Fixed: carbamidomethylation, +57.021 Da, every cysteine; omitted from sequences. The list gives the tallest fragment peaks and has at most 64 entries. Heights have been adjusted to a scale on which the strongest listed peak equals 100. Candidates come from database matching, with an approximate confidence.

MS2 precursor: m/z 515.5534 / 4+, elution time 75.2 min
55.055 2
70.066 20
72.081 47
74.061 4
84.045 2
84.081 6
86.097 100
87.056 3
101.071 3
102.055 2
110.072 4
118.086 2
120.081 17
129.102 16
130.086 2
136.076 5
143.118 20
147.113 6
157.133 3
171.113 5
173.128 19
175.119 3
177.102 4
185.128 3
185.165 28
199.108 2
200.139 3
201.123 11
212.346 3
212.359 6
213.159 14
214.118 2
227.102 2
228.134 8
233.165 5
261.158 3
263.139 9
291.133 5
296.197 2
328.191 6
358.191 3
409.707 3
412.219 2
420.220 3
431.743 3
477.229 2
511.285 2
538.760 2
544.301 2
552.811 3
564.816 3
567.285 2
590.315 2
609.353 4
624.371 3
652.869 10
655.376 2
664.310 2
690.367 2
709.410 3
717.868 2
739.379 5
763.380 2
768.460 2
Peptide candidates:
1. VLSIGTALSIQAHPDKPLAK 0.90
Modified residues: none; Calculated monoisotopic mass: 2058.1837 Da; Bonds covered: 7 of 19; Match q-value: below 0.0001; Source protein: Mannose-6-phosphate isomerase (CNAG_04312, J9VS07); Stretches of unproven order: V1-L2, S3-A7, Q11-H13, P14-A19
Fragment annotation: L/I immonium 86.097, V immonium 72.081, a2 185.165, IG-CO internal 143.118, P immonium 70.066, y1-H2O 129.102, b2 213.159, y2-NH3 201.123, y12++ 652.869, y1 147.113, K-NH3 immonium 84.081, IG internal 171.113, y1++ 74.061, H immonium 110.072, y11++ 609.353, y13++ 709.410, AL-CO internal 157.133, b7-H2O 624.371, AL internal 185.128, y10++ 552.811, y2-H2O 200.139, Q immonium 101.071, Q-NH3 immonium 84.045, y7 768.460, y10-NH3++ 544.301, y1-NH3 130.086

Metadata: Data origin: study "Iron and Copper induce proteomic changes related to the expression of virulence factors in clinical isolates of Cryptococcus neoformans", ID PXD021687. Taxonomy: Cryptococcus neoformans VNI. Protease for the digest: trypsin. Data acquired on Q Exactive HF.